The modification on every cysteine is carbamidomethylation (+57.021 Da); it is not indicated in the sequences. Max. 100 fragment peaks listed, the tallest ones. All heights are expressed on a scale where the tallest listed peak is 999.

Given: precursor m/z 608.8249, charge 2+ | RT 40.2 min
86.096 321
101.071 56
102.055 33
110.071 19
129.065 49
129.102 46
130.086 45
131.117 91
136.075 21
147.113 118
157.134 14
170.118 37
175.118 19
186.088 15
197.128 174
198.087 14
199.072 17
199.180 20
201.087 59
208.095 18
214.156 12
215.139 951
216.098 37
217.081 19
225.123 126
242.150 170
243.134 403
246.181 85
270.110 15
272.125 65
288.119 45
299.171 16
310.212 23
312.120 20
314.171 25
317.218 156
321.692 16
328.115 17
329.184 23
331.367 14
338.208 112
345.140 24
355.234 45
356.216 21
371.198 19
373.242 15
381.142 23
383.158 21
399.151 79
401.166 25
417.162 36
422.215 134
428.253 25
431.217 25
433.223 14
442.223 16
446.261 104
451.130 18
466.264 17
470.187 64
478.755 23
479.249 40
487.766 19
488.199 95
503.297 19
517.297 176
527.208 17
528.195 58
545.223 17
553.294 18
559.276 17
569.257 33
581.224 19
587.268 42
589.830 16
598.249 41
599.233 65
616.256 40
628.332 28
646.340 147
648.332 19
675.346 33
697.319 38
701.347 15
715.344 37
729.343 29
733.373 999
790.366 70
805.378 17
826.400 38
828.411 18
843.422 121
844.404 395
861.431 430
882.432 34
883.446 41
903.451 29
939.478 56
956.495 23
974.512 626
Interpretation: EILQSEAEAVK (confidence 0.99)
PTMs: none
Elemental formula: C52H89N13O20
Calculated mass: 1215.6347 Da
Precursor mass error: +0.5 ppm
Intensity explained: 78%
Backbone bonds with an ion: 9 of 10
Source protein: Activating signal cointegrator 1 complex subunit 3 family 1 ASCC3L1, putative (TGME49_223390, S8G5E6)
Residues: 814-824
Order not shown by the fragments: E1-I2
Ions assigned: 733.373 -> y7 | 215.139 -> a2 | 974.512 -> y9 | 861.431 -> y8 | 243.134 -> b2 | 844.404 -> y8-NH3 | 86.096 -> imm(L/I) | 517.297 -> y5 | 242.150 -> internal-LQ | 317.218 -> y3 | 646.340 -> y6 | 422.215 -> y8-H2O++ | 225.123 -> b2-H2O | 843.422 -> y8-H2O | 147.113 -> y1 | 338.208 -> b3-H2O | 446.261 -> y4 | 246.181 -> y2 | 272.125 -> internal-AEA | 201.087 -> internal-EA | 101.071 -> imm(Q) | 129.102 -> y1-H2O | 130.086 -> y1-NH3 | 288.119 -> internal-SEA | 355.234 -> internal-ILQ | 479.249 -> y9-NH3++ | 216.098 -> internal-QS | 417.162 -> internal-SEAE | 102.055 -> a1 | 628.332 -> y6-H2O | 428.253 -> y4-H2O | 431.217 -> y8++ | 401.166 -> internal-EAEA | 345.140 -> internal-QSE | 478.755 -> y9-H2O++ | 329.184 -> internal-LQS | 356.216 -> b3 | 487.766 -> y9++ | 217.081 -> internal-SE | 553.294 -> b5-H2O | 466.264 -> b4-H2O | 199.072 -> internal-SE-H2O | 270.110 -> internal-SEA-H2O | 198.087 -> internal-QS-H2O | 214.156 -> internal-LQ-CO

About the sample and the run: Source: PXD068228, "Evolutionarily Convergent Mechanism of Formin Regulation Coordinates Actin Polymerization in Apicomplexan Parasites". The sample originates from Toxoplasma gondii ME49. Sample conditions: strain: ME49; extract: in-gel tryptic digest. Protein cleavage by trypsin. Recorded on Orbitrap Eclipse.